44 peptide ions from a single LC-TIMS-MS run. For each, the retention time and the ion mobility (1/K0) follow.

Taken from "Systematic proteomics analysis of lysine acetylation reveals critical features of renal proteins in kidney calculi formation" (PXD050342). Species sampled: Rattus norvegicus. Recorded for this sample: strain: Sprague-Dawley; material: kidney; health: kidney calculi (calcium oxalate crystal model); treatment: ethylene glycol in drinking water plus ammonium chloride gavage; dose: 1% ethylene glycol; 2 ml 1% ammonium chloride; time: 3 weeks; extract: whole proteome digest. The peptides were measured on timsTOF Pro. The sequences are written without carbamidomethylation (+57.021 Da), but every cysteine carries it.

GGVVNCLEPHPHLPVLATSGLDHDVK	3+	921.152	55.2	1.184
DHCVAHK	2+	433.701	3.9	0.773
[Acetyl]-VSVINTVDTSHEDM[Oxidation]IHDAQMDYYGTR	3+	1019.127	63.7	1.118
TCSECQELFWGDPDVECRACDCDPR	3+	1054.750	54.5	1.058
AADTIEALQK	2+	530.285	24.2	0.877
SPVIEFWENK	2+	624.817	61.7	0.941
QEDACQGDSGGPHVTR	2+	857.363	7.9	1.063
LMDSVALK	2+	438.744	31.6	0.802
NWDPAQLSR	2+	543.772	36.7	0.871
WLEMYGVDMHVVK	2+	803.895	64.6	1.137
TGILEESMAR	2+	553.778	34.3	0.877
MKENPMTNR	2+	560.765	8.2	0.925
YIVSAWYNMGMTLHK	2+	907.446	69.0	1.199
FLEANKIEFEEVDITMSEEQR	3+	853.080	69.3	1.128
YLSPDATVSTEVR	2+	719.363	35.1	1.019
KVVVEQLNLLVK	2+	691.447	54.9	1.039
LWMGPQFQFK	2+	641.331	72.1	0.936
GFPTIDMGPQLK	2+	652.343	62.2	0.986
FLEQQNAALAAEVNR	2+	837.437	44.1	1.123
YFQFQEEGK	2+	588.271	32.9	0.937
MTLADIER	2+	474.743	39.5	0.866
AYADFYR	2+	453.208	28.2	0.845
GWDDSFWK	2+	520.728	59.2	0.853
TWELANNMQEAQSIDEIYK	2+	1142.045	70.9	1.267
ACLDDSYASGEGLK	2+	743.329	29.4	1.027
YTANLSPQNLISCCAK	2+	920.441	53.9	1.130
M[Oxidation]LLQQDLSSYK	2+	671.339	39.0	0.990
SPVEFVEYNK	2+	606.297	38.3	0.951
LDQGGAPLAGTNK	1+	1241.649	15.9	1.352
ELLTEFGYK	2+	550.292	53.0	0.889
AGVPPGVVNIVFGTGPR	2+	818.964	78.0	1.104
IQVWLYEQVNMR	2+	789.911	69.5	1.082
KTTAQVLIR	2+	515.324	15.4	0.898
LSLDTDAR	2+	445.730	21.0	0.833
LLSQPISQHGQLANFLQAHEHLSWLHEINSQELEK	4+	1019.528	72.1	1.167
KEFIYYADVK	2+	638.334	35.3	0.987
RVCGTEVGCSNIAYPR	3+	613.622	25.4	0.894
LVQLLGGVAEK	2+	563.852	50.1	0.937
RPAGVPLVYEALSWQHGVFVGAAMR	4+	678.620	79.2	0.983
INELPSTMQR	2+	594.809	26.6	0.922
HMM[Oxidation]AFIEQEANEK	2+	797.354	26.2	1.067
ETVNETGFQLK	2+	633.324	35.0	0.966
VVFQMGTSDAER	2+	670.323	34.9	0.983
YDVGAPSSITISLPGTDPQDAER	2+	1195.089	70.0	1.289